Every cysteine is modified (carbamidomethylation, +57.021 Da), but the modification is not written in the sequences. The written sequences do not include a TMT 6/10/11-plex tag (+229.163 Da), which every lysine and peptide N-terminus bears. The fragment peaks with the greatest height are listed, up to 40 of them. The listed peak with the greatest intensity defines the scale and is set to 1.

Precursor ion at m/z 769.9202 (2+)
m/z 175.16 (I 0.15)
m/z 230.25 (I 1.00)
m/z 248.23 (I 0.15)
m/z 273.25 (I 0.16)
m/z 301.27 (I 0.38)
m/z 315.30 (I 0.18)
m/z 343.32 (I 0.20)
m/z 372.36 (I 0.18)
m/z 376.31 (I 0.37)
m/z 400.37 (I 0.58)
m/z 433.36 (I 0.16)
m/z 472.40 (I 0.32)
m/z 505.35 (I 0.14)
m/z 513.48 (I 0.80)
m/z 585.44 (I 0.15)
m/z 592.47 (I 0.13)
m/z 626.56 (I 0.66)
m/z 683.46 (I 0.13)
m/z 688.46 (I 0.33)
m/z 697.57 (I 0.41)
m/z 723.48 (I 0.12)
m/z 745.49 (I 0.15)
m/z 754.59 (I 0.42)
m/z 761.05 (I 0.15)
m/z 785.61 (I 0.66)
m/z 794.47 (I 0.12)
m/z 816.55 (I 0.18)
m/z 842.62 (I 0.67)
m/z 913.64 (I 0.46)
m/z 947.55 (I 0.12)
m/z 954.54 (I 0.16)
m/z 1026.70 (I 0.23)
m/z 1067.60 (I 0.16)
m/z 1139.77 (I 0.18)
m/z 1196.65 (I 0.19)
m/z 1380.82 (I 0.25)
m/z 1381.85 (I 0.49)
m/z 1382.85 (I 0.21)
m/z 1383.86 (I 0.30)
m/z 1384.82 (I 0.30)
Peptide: IELCAMSEK [99%]
Modifications: only the fixed ones | Formula: C60[13C]8H117N13[15N]2O20S2 | Precursor mass error: +0.6 ppm | Explained intensity: 23% | Cleavages seen: 8 of 8 | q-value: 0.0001 | Observed mass: 1537.826 Da
Interpreted peaks:
m/z 175.16 (I 0.15) "?"
m/z 230.25 (I 1.00) "?"
m/z 248.23 (I 0.15) "?"
m/z 273.25 (I 0.16) "?"
m/z 301.27 (I 0.38) "?"
m/z 315.30 (I 0.18) "a1+"
m/z 343.32 (I 0.20) "b1+"
m/z 372.36 (I 0.18) "?"
m/z 376.31 (I 0.37) "y1+"
m/z 400.37 (I 0.58) "?"
m/z 433.36 (I 0.16) "?"
m/z 472.40 (I 0.32) "b2+"
m/z 505.35 (I 0.14) "y2+"
m/z 513.48 (I 0.80) "?"
m/z 585.44 (I 0.15) "b3+"
m/z 592.47 (I 0.13) "y3+"
m/z 626.56 (I 0.66) "?"
m/z 683.46 (I 0.13) "?"
m/z 688.46 (I 0.33) "?"
m/z 697.57 (I 0.41) "?"
m/z 723.48 (I 0.12) "y4+"
m/z 745.49 (I 0.15) "b4+"
m/z 754.59 (I 0.42) "?"
m/z 761.05 (I 0.15) "parent-H2O++"
m/z 785.61 (I 0.66) "?"
m/z 794.47 (I 0.12) "y5+"
m/z 816.55 (I 0.18) "b5+"
m/z 842.62 (I 0.67) "?"
m/z 913.64 (I 0.46) "?"
m/z 947.55 (I 0.12) "b6+"
m/z 954.54 (I 0.16) "y6+"
m/z 1026.70 (I 0.23) "?"
m/z 1067.60 (I 0.16) "y7+"
m/z 1139.77 (I 0.18) "?"
m/z 1196.65 (I 0.19) "y8+"
m/z 1380.82 (I 0.25) "?"
m/z 1381.85 (I 0.49) "?"
m/z 1382.85 (I 0.21) "?"
m/z 1383.86 (I 0.30) "?"
m/z 1384.82 (I 0.30) "?"

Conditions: The sample was taken from Homo sapiens. The digestion used trypsin. The instrument was Orbitrap Fusion, and the fragmentation method was HCD. Low-resolution MS/MS; allow 0.5 m/z on fragment masses.